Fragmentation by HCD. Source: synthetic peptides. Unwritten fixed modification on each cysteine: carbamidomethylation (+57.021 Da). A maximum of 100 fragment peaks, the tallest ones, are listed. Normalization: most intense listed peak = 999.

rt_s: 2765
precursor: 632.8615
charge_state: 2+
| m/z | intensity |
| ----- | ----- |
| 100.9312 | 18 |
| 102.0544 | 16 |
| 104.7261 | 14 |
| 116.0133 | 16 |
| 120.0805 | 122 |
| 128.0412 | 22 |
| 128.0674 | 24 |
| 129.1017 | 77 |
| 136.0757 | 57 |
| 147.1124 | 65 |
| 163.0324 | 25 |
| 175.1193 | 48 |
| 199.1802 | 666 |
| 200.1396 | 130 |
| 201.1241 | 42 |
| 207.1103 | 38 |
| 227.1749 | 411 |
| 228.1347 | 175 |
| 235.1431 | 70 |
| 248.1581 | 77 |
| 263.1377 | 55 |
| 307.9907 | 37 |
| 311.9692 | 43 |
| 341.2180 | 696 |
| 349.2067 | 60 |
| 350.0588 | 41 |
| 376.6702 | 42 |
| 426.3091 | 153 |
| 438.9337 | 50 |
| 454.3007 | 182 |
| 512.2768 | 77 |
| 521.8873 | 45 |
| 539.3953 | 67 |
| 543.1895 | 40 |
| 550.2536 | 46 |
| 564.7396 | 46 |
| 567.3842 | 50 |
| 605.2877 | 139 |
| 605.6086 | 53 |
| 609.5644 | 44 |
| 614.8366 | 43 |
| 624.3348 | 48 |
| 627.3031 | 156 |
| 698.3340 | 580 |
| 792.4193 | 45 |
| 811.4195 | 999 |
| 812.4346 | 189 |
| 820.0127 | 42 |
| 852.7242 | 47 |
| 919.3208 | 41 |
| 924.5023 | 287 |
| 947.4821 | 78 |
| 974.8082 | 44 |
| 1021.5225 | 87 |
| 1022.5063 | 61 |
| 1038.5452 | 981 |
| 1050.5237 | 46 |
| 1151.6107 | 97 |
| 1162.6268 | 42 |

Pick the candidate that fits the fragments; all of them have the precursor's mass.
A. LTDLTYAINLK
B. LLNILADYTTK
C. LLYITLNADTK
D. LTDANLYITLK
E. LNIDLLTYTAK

B fits best. Matching b and y ions: 2 for A, 13 for B, 5 for C, 2 for D and 5 for E.

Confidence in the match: 99%
Ions assigned:
147.1124  y1
248.1581  y2
349.2067  y3
512.2768  y4
627.3031  y5
698.3340  y6
811.4195  y7
924.5023  y8
1038.5452  y9
227.1749  b2
341.2180  b3
454.3007  b4
567.3842  b5
129.1017  y1-H2O
1021.5225  y9-NH3
199.1802  a2
426.3091  a4
200.1396  int LN-CO
228.1347  int LN
136.0757  immonium Y